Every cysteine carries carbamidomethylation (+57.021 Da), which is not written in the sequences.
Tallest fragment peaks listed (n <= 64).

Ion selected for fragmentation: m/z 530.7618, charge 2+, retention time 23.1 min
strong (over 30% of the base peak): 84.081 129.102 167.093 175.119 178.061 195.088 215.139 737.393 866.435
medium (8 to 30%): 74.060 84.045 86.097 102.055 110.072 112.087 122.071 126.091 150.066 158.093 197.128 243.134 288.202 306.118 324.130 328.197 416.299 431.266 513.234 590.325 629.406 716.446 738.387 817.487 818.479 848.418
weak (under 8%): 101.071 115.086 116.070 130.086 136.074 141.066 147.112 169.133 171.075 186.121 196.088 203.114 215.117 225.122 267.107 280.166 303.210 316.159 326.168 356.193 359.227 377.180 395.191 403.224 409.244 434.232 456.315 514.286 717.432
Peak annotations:
  74.060 Imm-T
  84.045 Imm-E-H2O
  102.055 Imm-E
  110.072 Imm-H
  112.087 Imm-R-NH3
  158.093 y1-NH3
  167.093 a2
  175.119 y1
  195.088 b2
  267.107 int(HE)
  306.118 b3-H2O
  316.159 y3-NH3
  324.130 b3
  434.232 y4
  590.325 y6
  737.393 y7
  848.418 y8-H2O
  866.435 y8
Peptide matches:
  GHEFGVTTGR, 0.99
Modified residues: none; Formula: C45H69N15O15; Cleavages seen: 5 of 9; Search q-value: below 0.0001; Observed mass: 1059.509 Da

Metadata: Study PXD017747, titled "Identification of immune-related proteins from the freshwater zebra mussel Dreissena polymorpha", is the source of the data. The specimen is from Dreissena polymorpha. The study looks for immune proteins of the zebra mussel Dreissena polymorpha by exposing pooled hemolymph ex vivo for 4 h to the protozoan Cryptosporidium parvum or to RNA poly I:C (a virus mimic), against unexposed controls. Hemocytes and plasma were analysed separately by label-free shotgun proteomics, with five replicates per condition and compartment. For digestion, trypsin was used. Recorded on Q Exactive HF.